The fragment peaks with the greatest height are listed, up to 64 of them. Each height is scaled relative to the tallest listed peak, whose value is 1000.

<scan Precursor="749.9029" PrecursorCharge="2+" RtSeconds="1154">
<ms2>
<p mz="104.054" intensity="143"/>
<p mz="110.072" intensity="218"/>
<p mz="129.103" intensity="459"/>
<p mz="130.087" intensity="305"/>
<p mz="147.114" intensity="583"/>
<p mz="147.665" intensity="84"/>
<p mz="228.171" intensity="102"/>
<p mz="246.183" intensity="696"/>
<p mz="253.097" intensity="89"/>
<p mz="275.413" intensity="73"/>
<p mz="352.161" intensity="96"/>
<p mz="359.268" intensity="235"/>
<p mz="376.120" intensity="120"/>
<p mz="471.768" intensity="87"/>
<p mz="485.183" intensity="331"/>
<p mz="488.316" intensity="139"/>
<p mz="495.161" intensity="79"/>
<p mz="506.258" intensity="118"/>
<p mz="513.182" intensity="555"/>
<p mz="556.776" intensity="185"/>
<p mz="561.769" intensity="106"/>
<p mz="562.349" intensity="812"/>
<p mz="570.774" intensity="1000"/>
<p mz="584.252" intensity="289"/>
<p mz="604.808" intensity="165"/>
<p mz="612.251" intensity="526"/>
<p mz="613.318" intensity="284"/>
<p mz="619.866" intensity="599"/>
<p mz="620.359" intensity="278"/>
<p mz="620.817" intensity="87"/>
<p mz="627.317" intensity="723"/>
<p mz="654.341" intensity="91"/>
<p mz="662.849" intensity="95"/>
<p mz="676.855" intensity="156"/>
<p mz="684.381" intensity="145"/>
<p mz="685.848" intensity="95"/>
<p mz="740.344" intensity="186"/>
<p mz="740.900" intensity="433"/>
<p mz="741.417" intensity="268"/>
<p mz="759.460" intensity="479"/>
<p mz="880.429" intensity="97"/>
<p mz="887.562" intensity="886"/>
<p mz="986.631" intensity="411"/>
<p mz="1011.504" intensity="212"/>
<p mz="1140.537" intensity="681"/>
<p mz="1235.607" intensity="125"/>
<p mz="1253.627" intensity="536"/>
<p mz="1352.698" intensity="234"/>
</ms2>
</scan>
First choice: MEDHVKSALEIVK, probability 99%
Mass error: +3.4 ppm; Intensity explained: 87%; Bonds covered: 10 of 12; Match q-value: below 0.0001; From protein: Transcriptional regulator (C3Y92_04355, A0A4P6HJ90)
Peak labels: immonium M at 104.054, immonium H at 110.072, y1-H2O at 129.103, y1-NH3 at 130.087, y1 at 147.114, y2-H2O at 228.171, y2 at 246.183, internal DH at 253.097, internal DHV at 352.161, y3 at 359.268, b3 at 376.120, a4 at 485.183, y4 at 488.316, b4-H2O at 495.161, b9^2 at 506.258, b4 at 513.182, b10-H2O^2 at 561.769, y10^2 at 562.349, b10^2 at 570.774, a5 at 584.252, b5 at 612.251, y11^2 at 619.866, b11^2 at 627.317, b12^2 at 676.855, y12^2 at 684.381, b6 at 740.344, precursor-H2O^2 at 740.900, y7 at 759.460, y8 at 887.562, y9 at 986.631, b9 at 1011.504, b10 at 1140.537, b11-H2O at 1235.607, b11 at 1253.627, b12 at 1352.698

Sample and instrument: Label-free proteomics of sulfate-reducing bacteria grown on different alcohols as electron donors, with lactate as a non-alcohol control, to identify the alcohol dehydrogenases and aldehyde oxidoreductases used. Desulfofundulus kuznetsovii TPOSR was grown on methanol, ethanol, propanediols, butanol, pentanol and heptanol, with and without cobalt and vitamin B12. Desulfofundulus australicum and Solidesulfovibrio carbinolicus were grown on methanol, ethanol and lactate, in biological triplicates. Sample details: material: cells; genotype: wild type; treatment: electron donor: ethanol; dose: 20 mM; medium: sulfate basal medium with cobalt and vitamin B12; time: mid-exponential phase. The peptides result from digestion with trypsin. MS instrument: Orbitrap Exploris 480 | fragmentation: HCD.